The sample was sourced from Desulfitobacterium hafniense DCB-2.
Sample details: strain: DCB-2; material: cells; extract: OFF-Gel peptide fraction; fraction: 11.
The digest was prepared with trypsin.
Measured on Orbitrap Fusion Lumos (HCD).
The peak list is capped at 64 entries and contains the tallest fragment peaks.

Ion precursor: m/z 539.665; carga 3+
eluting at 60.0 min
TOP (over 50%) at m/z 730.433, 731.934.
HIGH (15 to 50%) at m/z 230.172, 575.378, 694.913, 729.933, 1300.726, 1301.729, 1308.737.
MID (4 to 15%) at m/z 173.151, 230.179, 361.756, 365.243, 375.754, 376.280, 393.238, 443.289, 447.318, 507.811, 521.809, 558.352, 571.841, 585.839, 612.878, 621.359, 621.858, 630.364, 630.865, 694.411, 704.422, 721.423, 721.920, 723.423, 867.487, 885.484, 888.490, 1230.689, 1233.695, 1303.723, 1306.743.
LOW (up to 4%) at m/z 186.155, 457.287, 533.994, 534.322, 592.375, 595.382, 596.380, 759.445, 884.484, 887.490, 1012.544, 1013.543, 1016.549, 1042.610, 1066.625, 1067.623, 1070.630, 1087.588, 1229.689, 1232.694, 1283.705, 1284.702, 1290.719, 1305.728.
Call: [TMT6plex]-YK[TMT6plex]YEQAK[TMT6plex]
Confidence in the match: 99%
Modifications: a TMT 6/10/11-plex tag on the N-terminus, a TMT 6/10/11-plex tag on K2 and a TMT 6/10/11-plex tag on K7 | Molecular formula: C67[13C]12H124N13[15N]3O19 | Calculated mass: 1615.9542 Da | Bonds covered: 6 of 6 | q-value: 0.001 | Protein's organism: Desulfitobacterium hafniense | Observed mass: 1615.973 Da | Residues the ladder does not order: none
Annotated peaks:
  230.172 intact tag
  575.378 y3
  867.487 y5
  447.318 y2
  521.809 b4^2+
  376.280 y1
  704.422 y4
  585.839 b5^2+
  612.878 y6^2+
  393.238 b1
  365.243 a1
  375.754 b2^2+
  558.352 y3-NH3
  621.858 b6^2+ iso1
  621.359 b6^2+
  1042.610 b4
  533.994 precursor-NH3^3+
  457.287 b3^2+